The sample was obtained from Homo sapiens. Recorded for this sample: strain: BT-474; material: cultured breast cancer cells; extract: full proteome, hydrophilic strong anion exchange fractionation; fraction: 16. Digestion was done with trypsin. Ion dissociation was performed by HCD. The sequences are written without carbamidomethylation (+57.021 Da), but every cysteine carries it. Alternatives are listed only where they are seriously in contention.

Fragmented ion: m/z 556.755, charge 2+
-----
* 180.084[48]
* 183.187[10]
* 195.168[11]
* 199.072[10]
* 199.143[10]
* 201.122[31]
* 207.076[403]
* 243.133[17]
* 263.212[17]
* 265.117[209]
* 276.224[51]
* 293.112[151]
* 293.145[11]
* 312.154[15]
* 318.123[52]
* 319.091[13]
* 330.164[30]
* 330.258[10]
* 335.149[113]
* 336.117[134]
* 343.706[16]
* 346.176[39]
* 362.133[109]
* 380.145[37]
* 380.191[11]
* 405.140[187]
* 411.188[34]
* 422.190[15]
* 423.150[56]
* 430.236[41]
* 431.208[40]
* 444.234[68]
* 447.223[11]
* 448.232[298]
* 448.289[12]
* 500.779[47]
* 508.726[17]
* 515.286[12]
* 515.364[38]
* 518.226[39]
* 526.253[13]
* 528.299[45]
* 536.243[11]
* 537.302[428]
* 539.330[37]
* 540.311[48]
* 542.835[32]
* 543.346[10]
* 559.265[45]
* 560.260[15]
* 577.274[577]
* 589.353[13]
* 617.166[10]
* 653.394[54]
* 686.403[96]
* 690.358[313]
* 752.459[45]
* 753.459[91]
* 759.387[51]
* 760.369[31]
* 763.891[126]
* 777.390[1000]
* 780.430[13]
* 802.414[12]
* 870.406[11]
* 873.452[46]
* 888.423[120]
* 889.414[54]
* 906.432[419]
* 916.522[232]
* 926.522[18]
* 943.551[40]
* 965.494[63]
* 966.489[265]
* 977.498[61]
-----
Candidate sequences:
  [+43.0058]-YESLELCR	99%
PTMs: carbamylation on the N-terminus; Calculated monoisotopic mass: 1111.4968 Da; Intensity explained: 58%; Bond coverage: 6 of 7; Protein's organism: Homo sapiens
Matched peaks: internal SL 201.122, b1 207.076, internal LE 243.133, internal ESL-H2O 312.154, y2-NH3 318.123, internal ESL 330.164, y2 335.149, b2 336.117, y6-H2O++ 380.191, b3-H2O 405.140, b3 423.150, y3-NH3 431.208, y3 448.232, b4-H2O 518.226, y4-H2O 559.265, y4 577.274, y5 690.358, y6-H2O 759.387, y6-NH3 760.369, y6 777.390, y7-H2O 888.423, y7 906.432